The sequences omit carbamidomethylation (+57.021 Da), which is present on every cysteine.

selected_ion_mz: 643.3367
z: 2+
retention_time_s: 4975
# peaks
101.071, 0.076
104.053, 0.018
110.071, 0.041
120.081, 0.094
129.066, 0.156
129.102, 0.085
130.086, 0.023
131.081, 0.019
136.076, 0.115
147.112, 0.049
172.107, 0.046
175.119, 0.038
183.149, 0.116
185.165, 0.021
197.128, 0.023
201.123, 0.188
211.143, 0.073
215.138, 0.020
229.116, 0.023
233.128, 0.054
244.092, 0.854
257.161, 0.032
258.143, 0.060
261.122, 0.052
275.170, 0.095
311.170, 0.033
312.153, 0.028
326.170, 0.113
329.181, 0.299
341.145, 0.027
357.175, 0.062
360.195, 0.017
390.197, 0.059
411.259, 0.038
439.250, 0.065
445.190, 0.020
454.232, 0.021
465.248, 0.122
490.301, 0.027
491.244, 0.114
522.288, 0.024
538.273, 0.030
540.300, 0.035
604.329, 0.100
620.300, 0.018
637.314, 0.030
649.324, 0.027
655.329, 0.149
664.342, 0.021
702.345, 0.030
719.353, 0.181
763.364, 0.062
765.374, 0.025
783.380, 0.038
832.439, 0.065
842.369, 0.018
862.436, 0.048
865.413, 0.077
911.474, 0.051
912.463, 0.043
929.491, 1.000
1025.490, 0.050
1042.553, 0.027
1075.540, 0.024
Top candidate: GADIPIDITDQK - secure, 99%
Mods: none | Explained intensity: 77% | Bond coverage: 10 of 11 | Organism: Bacillus atrophaeus | Order taken from the database: G1-A2
Peaks accounted for:
101.071  a2
129.066  b2
129.102  y1-H2O
130.086  y1-NH3
147.112  y1
183.149  internal-IP-CO
197.128  internal-IT-H2O
201.123  internal-DI-CO
211.143  internal-IP
215.138  internal-IT
229.116  internal-DI
244.092  b3
257.161  y2-H2O
258.143  y2-NH3
275.170  y2
326.170  internal-DIP
329.181  a4
357.175  b4
390.197  y3
445.190  internal-DITD
454.232  b5
465.248  y8^2+
491.244  y4
540.300  internal-PIDIT
604.329  y5
655.329  internal-PIDITD
719.353  y6
832.439  y7
911.474  y8-H2O
912.463  y8-NH3
929.491  y8

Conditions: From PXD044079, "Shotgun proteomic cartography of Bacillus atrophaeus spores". Species: Bacillus atrophaeus ATCC 9372. enzyme=trypsin. Tandem mass spectra were obtained on Q Exactive HF.